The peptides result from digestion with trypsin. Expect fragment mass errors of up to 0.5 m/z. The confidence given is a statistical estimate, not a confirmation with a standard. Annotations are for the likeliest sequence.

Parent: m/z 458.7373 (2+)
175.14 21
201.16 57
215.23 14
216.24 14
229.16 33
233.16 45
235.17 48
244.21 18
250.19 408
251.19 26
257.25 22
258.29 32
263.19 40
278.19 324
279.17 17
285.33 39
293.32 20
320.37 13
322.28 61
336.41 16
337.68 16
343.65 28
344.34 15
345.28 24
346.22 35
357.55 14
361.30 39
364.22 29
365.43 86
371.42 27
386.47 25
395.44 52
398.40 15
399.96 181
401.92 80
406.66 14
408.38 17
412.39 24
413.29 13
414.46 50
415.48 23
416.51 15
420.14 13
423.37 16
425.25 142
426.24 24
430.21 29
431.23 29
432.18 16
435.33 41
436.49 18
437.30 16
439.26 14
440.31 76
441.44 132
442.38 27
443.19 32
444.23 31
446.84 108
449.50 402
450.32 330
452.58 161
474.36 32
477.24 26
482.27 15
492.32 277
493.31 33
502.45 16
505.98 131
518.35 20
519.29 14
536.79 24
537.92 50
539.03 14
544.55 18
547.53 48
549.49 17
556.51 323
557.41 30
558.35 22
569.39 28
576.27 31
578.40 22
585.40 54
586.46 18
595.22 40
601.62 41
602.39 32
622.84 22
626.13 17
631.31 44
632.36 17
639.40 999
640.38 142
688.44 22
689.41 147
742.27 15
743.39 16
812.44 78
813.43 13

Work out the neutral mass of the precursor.
M = (m/z − 1.00728) × 2 = 915.460 Da.

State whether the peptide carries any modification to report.
Modifications to report: none.

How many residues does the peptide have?
Peptide length = 7 residues.

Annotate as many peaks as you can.
175.14: y1
322.28: y2
435.33: y3
492.32: y4
639.40: y5
401.92: y6++
278.19: b2
425.25: b3
578.40: b5-NH3
250.19: a2
449.50: p-H2O++
426.24: b3 iso1
493.31: y4 iso1
640.38: y5 iso1

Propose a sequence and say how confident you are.
1) NYFGIFR	secure

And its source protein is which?
THD domain-containing protein (A0A8W8IJD5), residues 333 to 339 (other genes whose proteins hold it: 7).

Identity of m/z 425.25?
Identity of m/z 425.25: b3 - the first 3 residues (NYF), charge 1+.